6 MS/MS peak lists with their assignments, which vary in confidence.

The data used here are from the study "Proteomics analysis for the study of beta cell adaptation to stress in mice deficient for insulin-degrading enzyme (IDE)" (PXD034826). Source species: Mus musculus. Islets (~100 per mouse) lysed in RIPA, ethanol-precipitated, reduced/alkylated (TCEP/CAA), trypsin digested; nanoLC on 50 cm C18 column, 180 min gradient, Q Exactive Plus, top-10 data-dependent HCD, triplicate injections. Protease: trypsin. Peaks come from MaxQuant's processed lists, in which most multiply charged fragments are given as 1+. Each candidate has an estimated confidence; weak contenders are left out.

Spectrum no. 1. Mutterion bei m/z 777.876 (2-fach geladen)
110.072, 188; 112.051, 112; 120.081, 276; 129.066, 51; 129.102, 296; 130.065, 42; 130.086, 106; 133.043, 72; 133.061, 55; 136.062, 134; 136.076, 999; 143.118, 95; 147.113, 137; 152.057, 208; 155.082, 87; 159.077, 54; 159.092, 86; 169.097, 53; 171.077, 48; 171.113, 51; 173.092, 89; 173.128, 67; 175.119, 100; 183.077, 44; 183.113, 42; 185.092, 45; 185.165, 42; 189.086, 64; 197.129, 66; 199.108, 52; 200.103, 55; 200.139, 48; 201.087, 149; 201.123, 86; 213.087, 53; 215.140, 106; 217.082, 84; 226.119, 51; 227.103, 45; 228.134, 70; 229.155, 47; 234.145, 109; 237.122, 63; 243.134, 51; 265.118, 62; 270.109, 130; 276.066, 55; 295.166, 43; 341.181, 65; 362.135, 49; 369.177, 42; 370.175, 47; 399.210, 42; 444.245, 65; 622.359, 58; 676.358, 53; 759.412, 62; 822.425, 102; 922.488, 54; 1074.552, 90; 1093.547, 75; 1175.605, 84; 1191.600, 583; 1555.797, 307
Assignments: 147.11 y1, 234.15 y2, 622.36 y5, 759.41 y6, 1074.55 y9, 1175.61 y10, 217.08 b2, 129.10 y1-18, 130.09 y1-17, 362.14 b3-18, 189.09 a2, 110.07 H immonium, 120.08 F immonium, 136.08 Y immonium
Proposed sequence: DTYTSDLHFQISK, probable, 95%
Calculated monoisotopic mass: 1553.7362 Da

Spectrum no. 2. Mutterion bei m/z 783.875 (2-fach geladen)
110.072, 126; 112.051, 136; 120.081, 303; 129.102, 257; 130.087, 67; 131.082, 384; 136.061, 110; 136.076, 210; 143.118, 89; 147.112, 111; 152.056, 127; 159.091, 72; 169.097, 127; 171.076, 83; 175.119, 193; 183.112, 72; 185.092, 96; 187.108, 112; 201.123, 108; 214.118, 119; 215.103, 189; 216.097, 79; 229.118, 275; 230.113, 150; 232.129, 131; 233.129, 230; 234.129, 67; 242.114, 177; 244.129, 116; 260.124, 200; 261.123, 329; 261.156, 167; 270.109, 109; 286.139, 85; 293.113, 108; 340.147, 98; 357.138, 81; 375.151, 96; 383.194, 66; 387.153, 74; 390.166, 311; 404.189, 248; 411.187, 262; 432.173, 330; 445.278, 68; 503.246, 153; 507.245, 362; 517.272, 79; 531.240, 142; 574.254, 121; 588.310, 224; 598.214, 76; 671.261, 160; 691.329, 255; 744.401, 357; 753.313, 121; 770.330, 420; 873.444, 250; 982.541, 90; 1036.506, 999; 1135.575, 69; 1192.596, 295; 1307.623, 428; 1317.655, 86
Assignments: 175.12 y1, 404.19 y4, 517.27 y5, 588.31 y6, 744.40 y8, 873.44 y9, 1036.51 y10, 1135.58 y11, 1192.60 y12, 1307.62 y13, 260.12 b2, 375.15 b3, 432.17 b4, 531.24 b5, 242.11 b2-18, 357.14 b3-18, 131.08 a1, 232.13 a2, 503.25 a5, 286.14 int EGV, 293.11 int YE, 136.08 Y immonium
Proposed sequence: [Carbamidomethyl]-TTDGVYEGVAIGGDR, favoured, 65%; or something else, outside chance, 35%

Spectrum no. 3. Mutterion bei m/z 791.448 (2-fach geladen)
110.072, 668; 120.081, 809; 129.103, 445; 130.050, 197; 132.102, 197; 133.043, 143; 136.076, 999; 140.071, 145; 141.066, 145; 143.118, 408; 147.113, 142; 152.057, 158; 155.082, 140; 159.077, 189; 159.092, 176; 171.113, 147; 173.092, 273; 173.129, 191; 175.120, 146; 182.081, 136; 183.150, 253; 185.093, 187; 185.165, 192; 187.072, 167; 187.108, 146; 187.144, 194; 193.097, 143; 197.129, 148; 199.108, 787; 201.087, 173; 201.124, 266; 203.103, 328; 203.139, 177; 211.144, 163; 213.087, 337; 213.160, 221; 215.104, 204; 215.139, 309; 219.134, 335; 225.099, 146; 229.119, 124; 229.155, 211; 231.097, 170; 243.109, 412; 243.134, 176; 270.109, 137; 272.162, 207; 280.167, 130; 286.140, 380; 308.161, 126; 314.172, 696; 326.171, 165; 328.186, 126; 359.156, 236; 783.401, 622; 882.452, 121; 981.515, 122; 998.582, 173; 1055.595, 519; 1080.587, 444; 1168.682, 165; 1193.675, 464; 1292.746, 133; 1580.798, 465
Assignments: 175.12 y1, 314.17 b3, 1055.60 b9, 1168.68 b10, 882.45 y7-17, 110.07 H immonium, 120.08 F immonium
Proposed sequence: LAEVLRPFELTHR as its M+1 isotope, outside chance, 25%; or something else, favoured, 75%

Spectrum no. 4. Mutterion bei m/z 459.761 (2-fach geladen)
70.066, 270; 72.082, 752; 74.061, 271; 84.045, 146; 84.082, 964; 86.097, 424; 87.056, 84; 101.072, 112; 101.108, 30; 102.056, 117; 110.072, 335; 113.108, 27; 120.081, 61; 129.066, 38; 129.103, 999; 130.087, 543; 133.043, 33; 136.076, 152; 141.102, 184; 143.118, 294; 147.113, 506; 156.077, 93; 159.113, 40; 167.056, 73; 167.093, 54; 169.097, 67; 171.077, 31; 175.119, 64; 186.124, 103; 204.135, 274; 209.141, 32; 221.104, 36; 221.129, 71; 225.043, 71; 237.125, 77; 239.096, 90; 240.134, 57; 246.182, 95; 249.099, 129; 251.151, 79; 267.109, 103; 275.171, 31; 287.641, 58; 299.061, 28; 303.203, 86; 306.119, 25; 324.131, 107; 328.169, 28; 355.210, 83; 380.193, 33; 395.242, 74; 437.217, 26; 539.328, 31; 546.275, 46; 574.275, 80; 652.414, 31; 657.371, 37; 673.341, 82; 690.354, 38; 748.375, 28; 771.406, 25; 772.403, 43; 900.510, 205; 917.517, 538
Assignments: none
Proposed sequence: not identified

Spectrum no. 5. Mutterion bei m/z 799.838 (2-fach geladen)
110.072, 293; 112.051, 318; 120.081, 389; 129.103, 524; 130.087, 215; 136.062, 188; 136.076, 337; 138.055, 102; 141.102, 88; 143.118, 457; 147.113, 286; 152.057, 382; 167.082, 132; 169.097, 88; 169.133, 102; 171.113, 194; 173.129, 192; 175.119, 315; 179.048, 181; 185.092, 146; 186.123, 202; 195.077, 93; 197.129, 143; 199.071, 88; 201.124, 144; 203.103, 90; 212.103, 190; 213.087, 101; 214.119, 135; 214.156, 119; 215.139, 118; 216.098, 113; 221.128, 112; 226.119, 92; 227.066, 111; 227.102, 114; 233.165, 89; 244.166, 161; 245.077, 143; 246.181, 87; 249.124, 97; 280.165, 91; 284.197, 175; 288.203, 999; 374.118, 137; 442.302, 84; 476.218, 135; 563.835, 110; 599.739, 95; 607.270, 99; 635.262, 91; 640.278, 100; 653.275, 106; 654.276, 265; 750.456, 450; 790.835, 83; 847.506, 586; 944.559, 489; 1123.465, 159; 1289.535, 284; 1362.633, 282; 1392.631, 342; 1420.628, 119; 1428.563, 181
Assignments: none
Proposed sequence: unassigned

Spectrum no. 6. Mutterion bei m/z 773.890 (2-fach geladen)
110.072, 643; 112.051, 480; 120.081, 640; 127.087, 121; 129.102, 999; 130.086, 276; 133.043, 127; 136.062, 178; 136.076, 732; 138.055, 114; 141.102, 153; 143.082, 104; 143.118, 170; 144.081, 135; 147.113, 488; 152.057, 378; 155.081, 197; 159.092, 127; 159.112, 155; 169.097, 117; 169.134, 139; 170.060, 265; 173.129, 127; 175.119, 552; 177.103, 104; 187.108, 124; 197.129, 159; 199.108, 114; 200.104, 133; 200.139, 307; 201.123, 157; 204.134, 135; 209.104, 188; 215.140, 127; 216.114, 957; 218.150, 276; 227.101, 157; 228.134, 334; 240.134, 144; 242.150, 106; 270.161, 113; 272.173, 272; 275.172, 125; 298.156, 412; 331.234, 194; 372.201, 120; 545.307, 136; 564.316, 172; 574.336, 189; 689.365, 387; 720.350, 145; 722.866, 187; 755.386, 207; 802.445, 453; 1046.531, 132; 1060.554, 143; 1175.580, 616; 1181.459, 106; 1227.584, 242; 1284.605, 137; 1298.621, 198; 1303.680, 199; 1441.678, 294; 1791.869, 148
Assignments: 147.11 y1, 218.15 y2, 331.23 y3, 1060.55 y10, 1175.58 y11, 1303.68 y12, 372.20 b2, 129.10 y1-18, 130.09 y1-17, 200.14 y2-18, 201.12 y2-17, 216.11 a1, 159.09 W immonium
Proposed sequence: [Carbamidomethyl]-WKDSDEADLVLAK, probable, 90%
Calculated monoisotopic mass: 1545.7675 Da